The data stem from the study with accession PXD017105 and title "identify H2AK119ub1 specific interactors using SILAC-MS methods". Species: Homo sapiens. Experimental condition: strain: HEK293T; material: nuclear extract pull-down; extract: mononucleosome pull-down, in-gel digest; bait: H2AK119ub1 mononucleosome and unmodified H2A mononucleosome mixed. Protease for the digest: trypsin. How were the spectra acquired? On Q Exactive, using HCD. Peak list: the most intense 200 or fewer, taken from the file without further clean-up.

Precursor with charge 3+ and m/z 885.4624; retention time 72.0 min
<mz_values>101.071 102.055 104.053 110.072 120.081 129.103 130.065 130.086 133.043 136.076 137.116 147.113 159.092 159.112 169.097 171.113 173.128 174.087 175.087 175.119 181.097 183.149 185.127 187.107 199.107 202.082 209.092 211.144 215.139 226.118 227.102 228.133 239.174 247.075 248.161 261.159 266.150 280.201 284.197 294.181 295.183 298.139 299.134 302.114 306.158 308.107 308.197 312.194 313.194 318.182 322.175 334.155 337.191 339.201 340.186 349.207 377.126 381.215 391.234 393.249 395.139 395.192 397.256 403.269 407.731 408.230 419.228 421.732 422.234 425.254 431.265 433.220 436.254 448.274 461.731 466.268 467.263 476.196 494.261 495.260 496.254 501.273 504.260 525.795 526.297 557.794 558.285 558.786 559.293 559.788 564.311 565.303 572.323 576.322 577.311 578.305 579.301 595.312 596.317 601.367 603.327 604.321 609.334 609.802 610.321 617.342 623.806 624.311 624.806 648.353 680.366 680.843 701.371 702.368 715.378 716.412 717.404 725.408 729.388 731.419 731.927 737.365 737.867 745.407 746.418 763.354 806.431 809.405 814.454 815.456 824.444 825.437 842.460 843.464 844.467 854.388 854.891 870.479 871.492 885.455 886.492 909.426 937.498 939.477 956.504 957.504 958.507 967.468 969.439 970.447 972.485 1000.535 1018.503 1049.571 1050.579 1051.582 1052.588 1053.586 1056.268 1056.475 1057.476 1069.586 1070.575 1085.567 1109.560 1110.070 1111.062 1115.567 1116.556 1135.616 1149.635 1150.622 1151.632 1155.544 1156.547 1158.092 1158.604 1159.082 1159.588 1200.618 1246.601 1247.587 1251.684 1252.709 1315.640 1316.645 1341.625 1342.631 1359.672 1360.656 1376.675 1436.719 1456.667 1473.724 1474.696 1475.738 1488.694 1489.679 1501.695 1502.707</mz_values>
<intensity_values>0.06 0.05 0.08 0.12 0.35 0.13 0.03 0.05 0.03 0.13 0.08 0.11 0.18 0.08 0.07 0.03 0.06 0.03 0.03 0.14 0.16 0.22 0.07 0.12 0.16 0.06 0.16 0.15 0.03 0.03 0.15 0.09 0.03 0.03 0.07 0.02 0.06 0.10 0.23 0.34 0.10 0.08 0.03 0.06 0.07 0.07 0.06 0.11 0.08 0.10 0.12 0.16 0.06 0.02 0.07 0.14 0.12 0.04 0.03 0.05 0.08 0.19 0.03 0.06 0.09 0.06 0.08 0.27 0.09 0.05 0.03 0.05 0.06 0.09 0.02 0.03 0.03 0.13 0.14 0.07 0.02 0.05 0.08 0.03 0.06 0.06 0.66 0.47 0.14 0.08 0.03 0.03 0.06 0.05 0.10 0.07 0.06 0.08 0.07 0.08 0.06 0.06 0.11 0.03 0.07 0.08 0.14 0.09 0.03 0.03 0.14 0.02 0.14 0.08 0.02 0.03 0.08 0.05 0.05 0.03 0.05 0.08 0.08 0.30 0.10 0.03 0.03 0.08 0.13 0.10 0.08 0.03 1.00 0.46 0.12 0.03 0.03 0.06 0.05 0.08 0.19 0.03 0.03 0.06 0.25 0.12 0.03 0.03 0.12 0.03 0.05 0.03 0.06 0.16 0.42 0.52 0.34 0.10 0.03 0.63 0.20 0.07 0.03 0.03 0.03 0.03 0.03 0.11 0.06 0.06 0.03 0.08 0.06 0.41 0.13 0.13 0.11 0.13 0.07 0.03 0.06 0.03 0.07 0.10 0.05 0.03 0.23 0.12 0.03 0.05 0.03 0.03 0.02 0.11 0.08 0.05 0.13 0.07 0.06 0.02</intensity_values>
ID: EPLPPIQQHIWN[+0.9840]MLNPPAEVTTK
ID confidence: 0.85
Mods: deamidation on N12
Elemental formula: C121H188N30O35S
Theoretical neutral mass: 2653.3574 Da
Mass error: +3.0 ppm
Backbone bonds with an ion: 13 of 22
From protein: X-ray repair cross-complementing protein 5 (XRCC5, P13010)
Protein positions: 503-525
Protein's organism: Homo sapiens
Explained peaks:
101.071 immonium Q
102.055 a1
104.053 immonium M
110.072 immonium H
129.103 y1-H2O
130.086 y1-NH3
147.113 y1
159.092 immonium W
199.107 a2
209.092 b2-H2O
227.102 b2
248.161 y2
266.150 internal PPA
298.139 internal PAE
308.197 internal PLP
312.194 a3
322.175 b3-H2O
339.201 internal PIQ
340.186 b3
349.207 y3
395.192 internal PPAE
419.228 b4-H2O
421.732 y8++
422.234 y8++ iso1
436.254 internal PPIQ
448.274 y4
467.263 internal PIQQ
494.261 internal PPAEV
495.260 internal PPAEV iso1
564.311 internal PPIQQ
604.321 internal PIQQH
648.353 y6
701.371 internal PPIQQH
702.368 internal PPIQQH iso1
717.404 internal PIQQHI
745.407 y7
824.444 y8-H2O
825.437 y8-NH3
842.460 y8
843.464 y8 iso1
844.467 y8 iso2
885.455 precursor+++
939.477 y9-NH3
956.504 y9
957.504 y9 iso1
958.507 y9 iso2
1051.582 y10-H2O
1052.588 y10-H2O iso1
1053.586 y10-H2O iso2
1069.586 y10
1109.560 y19++
1110.070 y19++ iso1
1135.616 b10-H2O
1158.092 y20++
1200.618 y11
1436.719 b12-H2O